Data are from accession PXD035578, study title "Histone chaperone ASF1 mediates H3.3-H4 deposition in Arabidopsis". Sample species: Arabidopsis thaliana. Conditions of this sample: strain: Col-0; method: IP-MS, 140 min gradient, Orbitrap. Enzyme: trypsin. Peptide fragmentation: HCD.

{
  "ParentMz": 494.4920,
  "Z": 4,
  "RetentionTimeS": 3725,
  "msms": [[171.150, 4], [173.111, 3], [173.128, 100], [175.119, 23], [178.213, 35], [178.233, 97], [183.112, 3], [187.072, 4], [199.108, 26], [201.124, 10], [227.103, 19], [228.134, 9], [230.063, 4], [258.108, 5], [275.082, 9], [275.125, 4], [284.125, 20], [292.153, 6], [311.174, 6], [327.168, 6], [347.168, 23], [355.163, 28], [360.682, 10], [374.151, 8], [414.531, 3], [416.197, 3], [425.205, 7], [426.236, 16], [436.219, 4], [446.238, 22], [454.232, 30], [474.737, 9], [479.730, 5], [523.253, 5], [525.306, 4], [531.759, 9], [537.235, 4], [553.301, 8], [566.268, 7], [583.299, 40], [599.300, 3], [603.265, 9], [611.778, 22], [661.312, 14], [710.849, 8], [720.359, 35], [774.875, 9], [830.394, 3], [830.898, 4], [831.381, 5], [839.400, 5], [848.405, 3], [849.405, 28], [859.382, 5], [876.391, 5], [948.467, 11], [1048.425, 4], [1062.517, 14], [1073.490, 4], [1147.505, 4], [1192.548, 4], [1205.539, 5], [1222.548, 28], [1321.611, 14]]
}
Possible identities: {"SIPEGAVVC[+57.0215]NVEHHVGDR": "99%"}
Modifications: carbamidomethylation on C9 | Chemical formula: C82H131N27O28S | Monoisotopic mass: 1973.9378 Da | Precursor error: +0.6 ppm | Bonds covered: 14 of 17 | Protein: Large ribosomal subunit protein uL2z (RPL8A, P46286) | Residues: 106-123 | Taxon: Arabidopsis thaliana | Precursor neutral mass: 1973.939 Da | Stretches of unproven order: S1-I2, G5-A6, G16-D17
Fragment matches:
- a2, 173.128
- y1, 175.119
- b2-H2O, 183.112
- EG internal, 187.072
- PE-CO internal, 199.108
- b2, 201.124
- PE internal, 227.103
- GAV internal, 228.134
- EGA internal, 258.108
- C[+57.0215]N internal, 275.082
- HH internal, 275.125
- PEG internal, 284.125
- y5(2+), 292.153
- y3, 347.168
- PEGA internal, 355.163
- y6(2+), 360.682
- VC[+57.0215]N internal, 374.151
- y7-H2O(2+), 416.197
- y7(2+), 425.205
- y4, 446.238
- PEGAV internal, 454.232
- y8(2+), 474.737
- y9-NH3(2+), 523.253
- y9(2+), 531.759
- PEGAVV internal, 553.301
- y5-NH3, 566.268
- y5, 583.299
- y10-NH3(2+), 603.265
- y10(2+), 611.778
- y11(2+), 661.312
- y12(2+), 710.849
- y6, 720.359
- y14(2+), 774.875
- y15-H2O(2+), 830.394
- y15-H2O(2+)+i, 830.898
- y7-H2O, 831.381
- y15(2+), 839.400
- y7, 849.405
- y8, 948.467
- y9, 1062.517
- y10, 1222.548
- y11, 1321.611